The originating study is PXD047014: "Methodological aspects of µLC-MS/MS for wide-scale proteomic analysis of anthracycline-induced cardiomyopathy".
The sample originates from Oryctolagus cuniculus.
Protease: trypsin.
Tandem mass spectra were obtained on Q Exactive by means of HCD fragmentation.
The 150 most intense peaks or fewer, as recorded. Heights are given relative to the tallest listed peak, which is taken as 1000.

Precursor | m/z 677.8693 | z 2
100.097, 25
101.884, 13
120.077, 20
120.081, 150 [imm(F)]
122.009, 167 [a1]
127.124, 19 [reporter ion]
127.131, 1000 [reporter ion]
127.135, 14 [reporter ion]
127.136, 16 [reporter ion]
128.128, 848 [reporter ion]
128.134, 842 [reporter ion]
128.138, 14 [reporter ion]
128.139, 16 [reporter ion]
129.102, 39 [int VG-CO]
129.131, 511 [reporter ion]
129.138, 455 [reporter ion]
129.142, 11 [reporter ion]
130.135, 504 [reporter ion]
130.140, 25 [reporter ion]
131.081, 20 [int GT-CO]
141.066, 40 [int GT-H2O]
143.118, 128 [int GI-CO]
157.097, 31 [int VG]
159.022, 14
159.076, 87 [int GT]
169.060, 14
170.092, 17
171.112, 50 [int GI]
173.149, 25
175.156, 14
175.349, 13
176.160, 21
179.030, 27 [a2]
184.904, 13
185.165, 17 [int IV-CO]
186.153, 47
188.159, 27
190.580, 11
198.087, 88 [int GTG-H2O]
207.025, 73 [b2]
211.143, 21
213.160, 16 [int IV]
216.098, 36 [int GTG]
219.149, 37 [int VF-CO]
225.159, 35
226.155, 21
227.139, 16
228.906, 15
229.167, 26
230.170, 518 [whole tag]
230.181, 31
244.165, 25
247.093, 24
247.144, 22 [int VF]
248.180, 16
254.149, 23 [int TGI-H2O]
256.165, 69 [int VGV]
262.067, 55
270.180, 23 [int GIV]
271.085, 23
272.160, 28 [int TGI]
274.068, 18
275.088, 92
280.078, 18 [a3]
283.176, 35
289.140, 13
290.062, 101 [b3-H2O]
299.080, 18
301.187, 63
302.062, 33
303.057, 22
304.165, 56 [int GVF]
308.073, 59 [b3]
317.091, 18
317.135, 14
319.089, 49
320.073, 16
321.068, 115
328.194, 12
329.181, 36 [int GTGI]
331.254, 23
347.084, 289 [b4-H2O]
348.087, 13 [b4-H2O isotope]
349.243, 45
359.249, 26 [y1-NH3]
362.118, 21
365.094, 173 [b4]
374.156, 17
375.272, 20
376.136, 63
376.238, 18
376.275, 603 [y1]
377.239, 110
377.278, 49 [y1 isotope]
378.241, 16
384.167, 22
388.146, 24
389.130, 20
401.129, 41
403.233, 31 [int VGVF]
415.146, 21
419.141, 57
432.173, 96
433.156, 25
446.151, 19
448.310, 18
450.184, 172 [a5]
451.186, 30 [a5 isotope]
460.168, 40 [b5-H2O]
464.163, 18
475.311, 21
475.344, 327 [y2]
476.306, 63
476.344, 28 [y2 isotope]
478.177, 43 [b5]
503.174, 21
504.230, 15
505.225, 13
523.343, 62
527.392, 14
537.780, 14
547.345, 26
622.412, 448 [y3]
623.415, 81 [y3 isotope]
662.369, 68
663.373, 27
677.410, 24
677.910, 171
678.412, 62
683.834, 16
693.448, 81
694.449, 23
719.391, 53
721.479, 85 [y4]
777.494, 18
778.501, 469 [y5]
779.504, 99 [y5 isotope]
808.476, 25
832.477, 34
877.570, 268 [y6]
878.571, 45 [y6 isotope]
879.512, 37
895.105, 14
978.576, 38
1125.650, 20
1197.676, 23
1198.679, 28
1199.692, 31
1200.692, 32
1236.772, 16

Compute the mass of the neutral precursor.
Computed: 1353.724 Da. Method: (m/z − 1.00728) × 2.

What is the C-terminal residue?
K (lysine).

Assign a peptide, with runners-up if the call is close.
C[Methylthio]GTGIVGVFVK[TMT6plex]
Confidence: 0.90